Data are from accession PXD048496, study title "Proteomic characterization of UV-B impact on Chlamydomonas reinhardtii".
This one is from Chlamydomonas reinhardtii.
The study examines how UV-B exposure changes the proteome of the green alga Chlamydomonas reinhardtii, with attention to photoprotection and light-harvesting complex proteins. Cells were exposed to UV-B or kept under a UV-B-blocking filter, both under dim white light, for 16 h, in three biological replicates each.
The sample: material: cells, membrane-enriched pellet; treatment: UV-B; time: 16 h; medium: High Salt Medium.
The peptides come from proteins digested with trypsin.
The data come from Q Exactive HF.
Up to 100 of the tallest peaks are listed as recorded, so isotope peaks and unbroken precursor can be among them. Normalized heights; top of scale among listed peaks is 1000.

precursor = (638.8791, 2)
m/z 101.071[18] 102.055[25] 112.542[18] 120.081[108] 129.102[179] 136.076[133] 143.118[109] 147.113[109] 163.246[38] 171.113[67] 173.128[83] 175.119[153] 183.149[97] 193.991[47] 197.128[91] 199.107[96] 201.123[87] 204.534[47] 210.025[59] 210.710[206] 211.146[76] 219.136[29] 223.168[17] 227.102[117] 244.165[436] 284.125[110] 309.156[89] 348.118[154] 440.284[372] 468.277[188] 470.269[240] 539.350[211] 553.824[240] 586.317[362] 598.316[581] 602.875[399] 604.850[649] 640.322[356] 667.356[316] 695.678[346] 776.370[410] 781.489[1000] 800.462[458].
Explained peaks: 147.113 -> y1 | 244.165 -> y2 | 440.284 -> y4 | 539.350 -> y5 | 781.489 -> y7 | 553.824 -> y10^2+ | 171.113 -> b2 | 129.102 -> y1-18 | 143.118 -> a2 | 284.125 -> internal-GPE | 102.055 -> imm E
Best match: LGPEVLEVPVPK - 99%
Chemical formula: C60H101N13O17; Precursor error: -0.2 ppm; Explained intensity: 32%; Backbone bonds with an ion: 6 of 11; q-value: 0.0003; Stretches of unproven order: L1-G2, P3-V5, L6-E7, P9-V10